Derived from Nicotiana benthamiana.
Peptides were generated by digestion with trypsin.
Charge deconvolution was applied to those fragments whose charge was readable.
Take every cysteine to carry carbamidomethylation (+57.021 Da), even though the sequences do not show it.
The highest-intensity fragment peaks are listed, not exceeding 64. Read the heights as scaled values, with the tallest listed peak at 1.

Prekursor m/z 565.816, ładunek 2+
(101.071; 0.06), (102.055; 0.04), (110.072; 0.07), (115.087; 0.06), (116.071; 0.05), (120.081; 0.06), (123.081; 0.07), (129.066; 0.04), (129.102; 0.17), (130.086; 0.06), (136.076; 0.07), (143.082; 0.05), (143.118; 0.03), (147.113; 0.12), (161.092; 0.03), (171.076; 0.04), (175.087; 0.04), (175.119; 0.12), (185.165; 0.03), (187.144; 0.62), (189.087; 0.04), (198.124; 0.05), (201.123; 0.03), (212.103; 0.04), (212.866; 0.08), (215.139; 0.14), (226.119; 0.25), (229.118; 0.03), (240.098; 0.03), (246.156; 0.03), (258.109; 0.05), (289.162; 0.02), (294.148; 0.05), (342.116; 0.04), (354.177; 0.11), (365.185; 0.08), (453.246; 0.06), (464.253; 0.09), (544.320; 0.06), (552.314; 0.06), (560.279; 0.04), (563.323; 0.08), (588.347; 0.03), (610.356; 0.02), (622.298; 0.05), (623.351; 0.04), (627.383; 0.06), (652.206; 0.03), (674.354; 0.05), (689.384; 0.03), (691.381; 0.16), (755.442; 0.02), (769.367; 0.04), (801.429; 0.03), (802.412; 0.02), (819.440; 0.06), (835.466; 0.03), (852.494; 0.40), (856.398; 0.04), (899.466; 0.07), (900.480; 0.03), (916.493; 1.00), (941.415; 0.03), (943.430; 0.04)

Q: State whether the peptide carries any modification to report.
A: Yes, as follows: oxidation on M9.

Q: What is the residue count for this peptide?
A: 10 residues in total.

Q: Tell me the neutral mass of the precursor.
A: 1129.617 Da, where the mass equals 2 times (m/z − 1.00728).

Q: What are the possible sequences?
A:
1. TLPQQVVAM[+15.9949]K 99%

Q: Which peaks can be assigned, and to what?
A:
101.071: Q immonium
129.102: y(1)-H2O
130.086: y(1)-NH3
147.113: y(1)
187.144: a(2)
198.124: PQ-CO internal
215.139: b(2)
226.119: PQ internal
294.148: y(2)
354.177: PQQ internal
365.185: y(3)
453.246: PQQV internal
464.253: y(4)
552.314: PQQVV internal
563.323: y(5)
623.351: PQQVVA internal
627.383: y(6)-CH4SO
674.354: y(6)-NH3
691.381: y(6)
755.442: y(7)-CH4SO
802.412: y(7)-NH3
819.440: y(7)
852.494: y(8)-CH4SO
899.466: y(8)-NH3
916.493: y(8)

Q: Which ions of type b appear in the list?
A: b2.

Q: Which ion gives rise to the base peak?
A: The identity of the m/z 916.493 peak is y(8): the last 8 residues (PQQVVAMK), charge 1+.

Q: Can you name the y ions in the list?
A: y1, y2, y3, y4, y5, y6, y7 and y8.

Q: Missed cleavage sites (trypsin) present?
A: Missed cleavages: none.